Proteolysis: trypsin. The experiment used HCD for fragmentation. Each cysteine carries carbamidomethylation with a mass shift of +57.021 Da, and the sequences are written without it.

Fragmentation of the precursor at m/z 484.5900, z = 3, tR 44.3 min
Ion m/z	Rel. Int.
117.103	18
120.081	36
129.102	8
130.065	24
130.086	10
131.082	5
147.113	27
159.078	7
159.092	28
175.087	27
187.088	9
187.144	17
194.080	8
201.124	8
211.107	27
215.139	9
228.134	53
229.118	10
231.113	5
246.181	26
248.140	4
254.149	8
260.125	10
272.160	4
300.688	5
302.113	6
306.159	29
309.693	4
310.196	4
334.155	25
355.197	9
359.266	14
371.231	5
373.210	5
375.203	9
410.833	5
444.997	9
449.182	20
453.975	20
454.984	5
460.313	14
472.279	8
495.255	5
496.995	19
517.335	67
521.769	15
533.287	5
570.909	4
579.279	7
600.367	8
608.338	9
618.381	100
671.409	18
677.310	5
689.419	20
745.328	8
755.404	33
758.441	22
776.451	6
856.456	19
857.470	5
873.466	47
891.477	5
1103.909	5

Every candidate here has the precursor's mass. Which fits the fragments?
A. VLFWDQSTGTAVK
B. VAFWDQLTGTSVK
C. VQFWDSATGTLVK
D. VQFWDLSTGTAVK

C, namely VQFWDSATGTLVK. Matched b and y fragment ions: 2 for A, 2 for B, 12 for C and 6 for D.

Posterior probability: 99%
Annotated peaks: 618.381 [y(6)]; 517.335 [y(5)]; 228.134 [b(2)]; 873.466 [y(9)-H2O]; 120.081 [immonium F]; 306.159 [int FW-CO]; 159.092 [immonium W]; 211.107 [b(2)-NH3]; 147.113 [y(1)]; 246.181 [y(2)]; 334.155 [int FW]; 758.441 [y(8)-H2O]; 449.182 [int FWD]; 689.419 [y(7)]; 671.409 [y(7)-H2O]; 187.144 [int TL-CO]; 359.266 [y(3)]; 460.313 [y(4)]; 260.125 [int SAT]; 130.086 [y(1)-NH3]; 215.139 [int TL]; 375.203 [b(3)]; 254.149 [int GTL-H2O]; 745.328 [b(6)-H2O]; 129.102 [y(1)-H2O]; 600.367 [y(6)-H2O]; 159.078 [int SA]; 302.113 [int WD]; 776.451 [y(8)]; 891.477 [y(9)]; 371.231 [int GTLV]; 373.210 [int TGTL]; 131.082 [int SA-CO]; 300.688 [y(6)-H2O++]; 309.693 [y(6)++]; 272.160 [int GTL]